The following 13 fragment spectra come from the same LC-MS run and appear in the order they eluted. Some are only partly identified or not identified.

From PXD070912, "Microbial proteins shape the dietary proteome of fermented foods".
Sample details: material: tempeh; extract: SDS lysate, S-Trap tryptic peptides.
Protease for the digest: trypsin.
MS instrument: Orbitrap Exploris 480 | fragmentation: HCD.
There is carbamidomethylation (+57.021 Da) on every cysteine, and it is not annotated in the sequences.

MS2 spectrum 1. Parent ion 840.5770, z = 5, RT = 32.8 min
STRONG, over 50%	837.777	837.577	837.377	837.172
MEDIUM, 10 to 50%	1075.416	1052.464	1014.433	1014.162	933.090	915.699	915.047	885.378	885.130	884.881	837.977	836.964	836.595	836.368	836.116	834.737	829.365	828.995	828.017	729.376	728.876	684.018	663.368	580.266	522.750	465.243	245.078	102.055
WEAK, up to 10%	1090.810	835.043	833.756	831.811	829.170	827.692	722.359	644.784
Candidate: RPSHGKHEDDEDEDEEEDQPRPDHPPQRPSRPEQQ
Certainty: 0.60
Alternative assignments: another sequence or form (0.40)
Explained peaks:
y12 2+ 728.876
y17 3+ 684.018
y18 3+ 722.359
y26 3+ 1052.464
y27 3+ 1090.810
b6 663.368
b8 2+ 465.243
b9 2+ 522.750
b10 2+ 580.266
b11 2+ 644.784
b18 2+ 1075.416
b23 3+ 915.047
precursor-H2O 5+ 836.964
precursor-NH3 5+ 837.172
Imm-E 102.055
y12 2+ M+1 729.376
precursor-NH3 5+ M+1 837.377
precursor-NH3 5+ M+2 837.577
precursor-NH3 5+ M+3 837.777

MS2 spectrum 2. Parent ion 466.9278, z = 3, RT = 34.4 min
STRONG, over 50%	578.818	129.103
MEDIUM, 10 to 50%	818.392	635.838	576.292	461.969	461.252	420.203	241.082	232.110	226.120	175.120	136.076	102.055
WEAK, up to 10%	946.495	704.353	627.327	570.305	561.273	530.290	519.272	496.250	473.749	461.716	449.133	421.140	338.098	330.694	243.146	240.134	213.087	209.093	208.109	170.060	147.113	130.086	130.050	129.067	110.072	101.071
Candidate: KNPLKNLN[Ammonia-loss]SM[Oxidation]LK
Certainty: 0.30
Alternative assignments: KNPLKN[Ammonia-loss]LNSM[Oxidation]LK (0.05); another sequence or form (0.65)
Explained peaks for the leading candidate:
y1 147.113
y6 704.353
y7 818.392
y8 946.495
y8 2+ 473.749
y9 2+ 530.290
y10 2+ 578.818
y11 2+ 635.838
b2 243.146
b10 2+ 570.305
y1-H2O 129.103
y1-NH3 130.086
y11-NH3 2+ 627.327
b2-NH3 226.120
precursor-NH3 3+ 461.252

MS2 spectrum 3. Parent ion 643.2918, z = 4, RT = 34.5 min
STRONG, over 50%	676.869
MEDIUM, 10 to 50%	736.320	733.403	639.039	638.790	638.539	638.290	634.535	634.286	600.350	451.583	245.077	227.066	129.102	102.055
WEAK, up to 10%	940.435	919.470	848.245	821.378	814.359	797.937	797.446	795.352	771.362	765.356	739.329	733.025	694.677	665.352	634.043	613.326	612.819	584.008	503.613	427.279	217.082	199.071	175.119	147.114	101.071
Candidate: EDEDDEDEQIPSHPPRRPSHGK
Certainty: 0.90
Precursor mass error: -1.9 ppm
Share of listed intensity explained: 63%
Specificity: one end was not made by the enzyme
Explained peaks:
y1 147.114
y12 2+ 676.869
y12 3+ 451.583
y13 2+ 733.403
y14 2+ 797.446
y16 2+ 919.470
y16 3+ 613.326
y18 3+ 694.677
y19 3+ 733.025
y21 3+ 814.359
b2 245.077
b7 848.245
y1-H2O 129.102
b2-H2O 227.066
a1 102.055
a2 217.082
precursor-H2O 4+ 638.790
precursor-NH3 4+ 639.039
Imm-Q 101.071

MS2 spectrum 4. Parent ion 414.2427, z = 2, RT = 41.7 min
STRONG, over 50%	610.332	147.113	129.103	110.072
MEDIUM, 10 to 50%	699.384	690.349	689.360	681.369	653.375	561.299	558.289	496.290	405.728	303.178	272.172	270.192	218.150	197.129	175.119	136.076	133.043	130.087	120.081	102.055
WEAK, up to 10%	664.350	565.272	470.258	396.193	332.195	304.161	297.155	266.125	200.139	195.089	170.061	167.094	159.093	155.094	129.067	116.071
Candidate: RLPENAK
Certainty: 0.95
Precursor mass error: +5.7 ppm
Share of listed intensity explained: 56%
Specificity: one end was not made by the enzyme
Explained peaks:
y1 147.113
y2 218.150
y3 332.195
y5 558.289
b2 270.192
b4 496.290
b5 610.332
b6 681.369
y1-H2O 129.103
y1-NH3 130.087
y2-H2O 200.139
b5-NH3 2+ 297.155
a6 653.375
precursor-NH3 2+ 405.728
Imm-E 102.055

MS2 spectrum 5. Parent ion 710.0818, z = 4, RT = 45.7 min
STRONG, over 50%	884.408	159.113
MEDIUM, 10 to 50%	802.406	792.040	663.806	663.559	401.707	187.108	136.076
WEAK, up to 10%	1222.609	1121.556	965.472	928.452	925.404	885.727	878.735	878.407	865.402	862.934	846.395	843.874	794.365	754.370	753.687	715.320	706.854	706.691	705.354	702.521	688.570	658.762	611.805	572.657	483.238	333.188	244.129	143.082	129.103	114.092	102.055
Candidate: SVGGYN[Deamidated]DDANKQHDITGVYPEKDTGR
Certainty: 0.35
Alternative assignments: SVGGYNDDAN[Deamidated]KQHDITGVYPEKDTGR (0.30); SVGGYNDDANKQ[Deamidated]HDITGVYPEKDTGR (0.10); SVGGYNDDANKQHDITGVYPEKDTGR at M+1 (0.05); another sequence or form (0.20)
Explained peaks for the leading candidate:
y3 333.188
y6 705.354
y7 802.406
y7 2+ 401.707
y8 965.472
y8 2+ 483.238
y10 1121.556
y11 1222.609
y11 2+ 611.805
y20 3+ 753.687
y21 3+ 792.040
y22 3+ 846.395
y23 3+ 865.402
y24 3+ 884.408
y24 4+ 663.559
b2 187.108
b3 244.129
a2 159.113
Imm-E 102.055
Imm-Y 136.076
y24 4+ M+1 663.806

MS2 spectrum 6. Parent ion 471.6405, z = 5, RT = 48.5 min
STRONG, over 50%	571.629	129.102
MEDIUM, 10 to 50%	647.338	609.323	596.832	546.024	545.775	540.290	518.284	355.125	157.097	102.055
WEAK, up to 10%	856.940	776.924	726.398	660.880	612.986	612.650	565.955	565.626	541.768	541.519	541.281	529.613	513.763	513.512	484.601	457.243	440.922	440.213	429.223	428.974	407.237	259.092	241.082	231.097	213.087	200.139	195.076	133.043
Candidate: GVEENICTMKLHENIARPSR
Certainty: 0.99
Precursor mass error: +1.3 ppm
Share of listed intensity explained: 69%
Specificity: one end was not made by the enzyme
Explained peaks:
y7 2+ 407.237
y9 2+ 540.290
y10 2+ 596.832
y11 2+ 660.880
y11 3+ 440.922
y12 2+ 726.398
y12 3+ 484.601
y13 2+ 776.924
y13 3+ 518.284
y14 2+ 856.940
y14 3+ 571.629
y15 3+ 609.323
y16 3+ 647.338
b2 157.097
a2 129.102
int(EE-CO) 231.097
int(EE-H2O) 241.082
int(EE) 259.092
Imm-E 102.055
Imm-C(cam) 133.043

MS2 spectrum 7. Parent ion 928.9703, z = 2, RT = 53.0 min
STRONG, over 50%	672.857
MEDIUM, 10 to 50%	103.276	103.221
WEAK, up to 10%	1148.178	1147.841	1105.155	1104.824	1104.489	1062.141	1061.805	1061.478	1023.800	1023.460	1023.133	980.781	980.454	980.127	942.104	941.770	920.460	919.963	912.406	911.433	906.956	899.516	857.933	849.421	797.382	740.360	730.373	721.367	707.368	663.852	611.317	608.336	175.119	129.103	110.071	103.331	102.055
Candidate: AAPTGN[Deamidated]ERCPLTVVQSR
Certainty: 0.80
Alternative assignments: another sequence or form (0.20)
Explained peaks:
y1 175.119
y10 2+ 608.336
y11 2+ 672.857
y12 2+ 730.373
y15 2+ 857.933
y11-H2O 2+ 663.852
y12-H2O 2+ 721.367
y15-NH3 2+ 849.421
precursor-H2O 2+ 919.963
precursor-NH3 2+ 920.460
Imm-E 102.055

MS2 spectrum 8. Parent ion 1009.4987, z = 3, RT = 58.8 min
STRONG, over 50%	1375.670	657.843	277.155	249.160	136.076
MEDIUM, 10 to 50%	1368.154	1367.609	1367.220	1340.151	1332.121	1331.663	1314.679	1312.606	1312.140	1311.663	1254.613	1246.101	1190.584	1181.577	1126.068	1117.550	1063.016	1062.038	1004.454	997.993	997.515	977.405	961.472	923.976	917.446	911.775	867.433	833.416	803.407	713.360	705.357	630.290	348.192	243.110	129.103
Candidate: YLAGNQEQEFLQYQPQKQQGGTQSQK
Certainty: 0.99
Precursor mass error: +7.0 ppm
Share of listed intensity explained: 82%
Specificity: one end was not made by the enzyme
Explained peaks:
y7 705.357
y8 833.416
y9 961.472
y12 1314.679
y12 2+ 657.843
y14 2+ 803.407
y15 2+ 867.433
y16 2+ 923.976
y17 2+ 997.515
y18 2+ 1062.038
y19 2+ 1126.068
y20 2+ 1190.584
y21 2+ 1254.613
y23 2+ 1340.151
y24 2+ 1375.670
y24 3+ 917.446
b2 277.155
b3 348.192
y1-H2O 129.103
y13-NH3 2+ 713.360
y19-NH3 2+ 1117.550
y21-NH3 2+ 1246.101
b6-NH3 630.290
b20-NH3 2+ 1181.577
b24-NH3 2+ 1368.154
a2 249.160
int(NQ) 243.110
Imm-Y 136.076

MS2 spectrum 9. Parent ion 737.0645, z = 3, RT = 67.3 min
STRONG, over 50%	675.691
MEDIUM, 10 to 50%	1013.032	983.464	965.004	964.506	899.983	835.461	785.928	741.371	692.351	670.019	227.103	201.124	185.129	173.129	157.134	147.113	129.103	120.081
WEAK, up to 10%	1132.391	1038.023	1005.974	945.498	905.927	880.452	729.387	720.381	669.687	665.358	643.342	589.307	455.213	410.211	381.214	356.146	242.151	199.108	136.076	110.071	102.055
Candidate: ALPEEVIQHTFNLKSQQAR
Certainty: 0.90
Precursor mass error: +3.0 ppm
Share of listed intensity explained: 62%
Specificity: one end was not made by the enzyme
Explained peaks:
y5 589.307
y11 2+ 665.358
y12 2+ 729.387
y13 2+ 785.928
y14 2+ 835.461
y15 2+ 899.983
y16 2+ 964.506
y16 3+ 643.342
y17 2+ 1013.032
y17 3+ 675.691
b2 185.129
y12-H2O 2+ 720.381
a2 157.134
int(PEE) 356.146
int(PEEV) 455.213
Imm-E 102.055
Imm-H 110.071
Imm-F 120.081
y16 2+ M+1 965.004

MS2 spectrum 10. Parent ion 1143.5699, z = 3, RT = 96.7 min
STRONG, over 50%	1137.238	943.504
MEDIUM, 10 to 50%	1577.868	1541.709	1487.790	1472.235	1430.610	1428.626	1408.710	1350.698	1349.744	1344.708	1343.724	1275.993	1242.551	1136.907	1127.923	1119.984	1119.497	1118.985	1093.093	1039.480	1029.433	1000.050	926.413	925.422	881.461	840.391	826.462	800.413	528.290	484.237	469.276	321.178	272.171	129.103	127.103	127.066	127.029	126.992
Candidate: RTPLMQVPVLVDLN[Deamidated]GNHLWVNCEQQYSSK at M+2
Certainty: 0.90
Share of listed intensity explained: 50%
Explained peaks:
y3 321.178
y4 484.237
y8 1029.433
y10 1242.551
y11 1428.626
y12 1541.709
y15 2+ 925.422
y17 2+ 1039.480
b7 826.462
b14 1577.868
b17 2+ 943.504
b18 2+ 1000.050
b19 2+ 1093.093
b25 2+ 1472.235
y1-H2O 129.103
precursor-H2O 3+ 1136.907
precursor-NH3 3+ 1137.238

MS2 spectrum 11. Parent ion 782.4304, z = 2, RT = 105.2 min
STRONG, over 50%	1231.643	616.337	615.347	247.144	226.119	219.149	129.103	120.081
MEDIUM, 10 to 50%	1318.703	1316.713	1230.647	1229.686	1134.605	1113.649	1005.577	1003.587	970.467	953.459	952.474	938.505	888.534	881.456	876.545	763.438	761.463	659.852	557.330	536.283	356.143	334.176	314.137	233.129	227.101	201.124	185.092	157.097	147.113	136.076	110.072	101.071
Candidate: VFSPEEISAMVLIK at M+1
Certainty: 0.85
Alternative assignments: another sequence or form (0.15)
Share of listed intensity explained: 36%
Explained peaks:
y1 147.113
y7 761.463
y9 1003.587
y11 1229.686
y11 2+ 615.347
y12 1316.713
b2 247.144
b3 334.176
y1-H2O 129.103
a2 219.149
int(SPE) 314.137
int(PEE) 356.143
Imm-F 120.081

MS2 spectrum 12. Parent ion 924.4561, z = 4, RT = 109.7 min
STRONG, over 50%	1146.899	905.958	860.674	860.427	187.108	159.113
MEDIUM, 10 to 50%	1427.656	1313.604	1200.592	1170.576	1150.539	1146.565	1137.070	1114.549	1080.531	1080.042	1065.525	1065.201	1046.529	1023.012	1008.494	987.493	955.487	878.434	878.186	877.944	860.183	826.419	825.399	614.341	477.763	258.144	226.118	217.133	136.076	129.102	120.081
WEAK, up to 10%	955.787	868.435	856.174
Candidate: SVAPFGLCFNSNKIN[Deamidated]AYPSVDLVMDKPN[Deamidated]GPVWR
Certainty: 0.70
Alternative assignments: SVAPFGLCFNSN[Deamidated]KINAYPSVDLVMDKPN[Deamidated]GPVWR (0.05); SVAPFGLCFN[Deamidated]SNKINAYPSVDLVMDKPN[Deamidated]GPVWR (0.05); another sequence or form (0.20)
Explained peaks for the leading candidate:
y5 614.341
y7 826.419
y8 2+ 477.763
y10 1200.592
y16 2+ 905.958
y17 2+ 987.493
y18 2+ 1023.012
y19 2+ 1080.531
y20 2+ 1137.070
y26 3+ 1008.494
y28 3+ 1065.201
y30 3+ 1146.565
b2 187.108
b3 258.144
a2 159.113
Imm-F 120.081
Imm-Y 136.076
y30 3+ M+1 1146.899

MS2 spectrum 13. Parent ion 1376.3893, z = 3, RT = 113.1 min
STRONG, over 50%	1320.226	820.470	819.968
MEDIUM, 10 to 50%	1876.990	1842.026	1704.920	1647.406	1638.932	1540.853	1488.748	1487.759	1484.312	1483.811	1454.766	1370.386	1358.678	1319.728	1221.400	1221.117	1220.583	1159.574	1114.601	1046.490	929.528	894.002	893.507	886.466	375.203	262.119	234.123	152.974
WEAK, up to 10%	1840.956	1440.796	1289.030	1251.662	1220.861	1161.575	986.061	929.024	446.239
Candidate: NFLAGSQDNVISQIPSQ[Deamidated]VQELAFPGSAQAVEKLLKNQR at M+1
Certainty: 0.85
Alternative assignments: another sequence or form (0.15)
Share of listed intensity explained: 69%
Explained peaks:
y15 1638.932
y15 2+ 819.968
y16 2+ 893.507
y17 2+ 929.024
y24 2+ 1320.226
y26 2+ 1440.796
y27 2+ 1484.312
y28 2+ 1540.853
y30 2+ 1647.406
y31 2+ 1704.920
y34 2+ 1840.956
y36 3+ 1289.030
b2 262.119
b3 375.203
b4 446.239
b10 1046.490
b11 1159.574
b14 1487.759
a2 234.123
precursor-NH3 3+ 1370.386
y15 2+ M+1 820.470
y16 2+ M+1 894.002
y17 2+ M+1 929.528